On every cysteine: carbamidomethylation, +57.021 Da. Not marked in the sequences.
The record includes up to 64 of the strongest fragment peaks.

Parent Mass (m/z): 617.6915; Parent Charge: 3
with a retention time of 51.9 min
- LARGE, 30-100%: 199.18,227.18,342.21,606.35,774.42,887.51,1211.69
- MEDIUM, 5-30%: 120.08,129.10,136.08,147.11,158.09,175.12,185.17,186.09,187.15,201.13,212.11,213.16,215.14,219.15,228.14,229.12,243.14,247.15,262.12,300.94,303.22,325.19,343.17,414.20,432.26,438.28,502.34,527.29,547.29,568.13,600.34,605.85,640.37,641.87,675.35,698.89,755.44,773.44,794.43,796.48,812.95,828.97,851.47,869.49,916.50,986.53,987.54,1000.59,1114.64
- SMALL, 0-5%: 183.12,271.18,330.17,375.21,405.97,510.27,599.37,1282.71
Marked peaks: y1-NH3 = 158.09, y1 = 175.12, internal-IV-CO = 185.17, internal-NA = 186.09, a2 = 199.18, internal-LD-CO = 201.13, internal-PN = 212.11, internal-IV = 213.16, b2 = 227.18, internal-LN = 228.14, internal-LD = 229.12, y2 = 303.22, internal-PNI = 325.19, b3 = 342.21, internal-DLN = 343.17, internal-DLNA = 414.20, y3 = 432.26, internal-PNII = 438.28, y4 = 547.29, y10²⁺ = 606.35, y11²⁺ = 641.87, y5 = 675.35, y12²⁺ = 698.89, y13²⁺ = 755.44, y6 = 774.42, y14²⁺ = 812.95, b8 = 851.47, y15²⁺ = 869.49, y7 = 887.51, y8 = 1000.59, y9 = 1114.64, y10 = 1211.69
Possible sequences: {"LLDLNAPNIIVQN(deam)EKR": "confident, 99%"}
Modified residues: deamidation on N13; Elemental formula: C81H139N23O26; Precursor error: +14.3 ppm; Intensity explained: 75%; Cleavages seen: 15 of 15; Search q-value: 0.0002; Observed mass: 1850.053 Da

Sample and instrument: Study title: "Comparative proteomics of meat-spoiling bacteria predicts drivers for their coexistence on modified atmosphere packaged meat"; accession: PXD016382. Sample conditions: material: bacterial cells; medium: meat simulation medium; time: exponential growth phase. The proteins underwent trypsin digestion. The instrument was Q Exactive HF-X, and the fragmentation method was HCD.